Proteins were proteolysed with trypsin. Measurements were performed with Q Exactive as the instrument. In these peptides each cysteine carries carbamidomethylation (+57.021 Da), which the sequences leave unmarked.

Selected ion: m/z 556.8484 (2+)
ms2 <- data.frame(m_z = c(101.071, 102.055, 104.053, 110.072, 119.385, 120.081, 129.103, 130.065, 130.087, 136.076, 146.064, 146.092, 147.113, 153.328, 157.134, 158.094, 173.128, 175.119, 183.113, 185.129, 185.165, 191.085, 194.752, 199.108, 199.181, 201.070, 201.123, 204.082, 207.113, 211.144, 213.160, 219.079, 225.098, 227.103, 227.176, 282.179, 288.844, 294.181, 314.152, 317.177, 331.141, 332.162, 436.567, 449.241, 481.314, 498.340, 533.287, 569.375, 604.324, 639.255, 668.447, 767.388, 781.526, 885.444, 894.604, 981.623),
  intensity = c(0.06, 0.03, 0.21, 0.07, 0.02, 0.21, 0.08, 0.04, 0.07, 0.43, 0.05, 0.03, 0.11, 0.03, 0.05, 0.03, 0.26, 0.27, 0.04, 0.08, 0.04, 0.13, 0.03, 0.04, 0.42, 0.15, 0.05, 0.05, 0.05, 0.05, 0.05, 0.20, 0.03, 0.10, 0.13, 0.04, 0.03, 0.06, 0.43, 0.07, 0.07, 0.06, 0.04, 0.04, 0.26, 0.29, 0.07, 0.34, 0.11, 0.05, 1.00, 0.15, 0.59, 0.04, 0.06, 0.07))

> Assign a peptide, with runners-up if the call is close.
MSIIVAPLLR (prob. 0.99)

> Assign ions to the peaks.
y(1) (175.119) | y(4) (498.340) | y(5) (569.375) | y(6) (668.447) | y(7) (781.526) | y(8) (894.604) | b(2) (219.079) | b(3) (332.162) | y(1)-NH3 (158.094) | y(4)-NH3 (481.314) | b(2)-H2O (201.070) | b(3)-H2O (314.152) | a(2) (191.085) | int SI-CO (173.128) | int SI-H2O (183.113) | int IV-CO (185.165) | int II-CO (199.181) | int SI (201.123) | int PL (211.144) | int IV (213.160) | int II (227.176) | int APL (282.179) | M immonium (104.053)

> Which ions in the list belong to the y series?
y1, y4, y5, y6, y7 and y8.

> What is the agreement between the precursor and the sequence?
Calculated m/z 556.8466 implies an error of +3.2 ppm.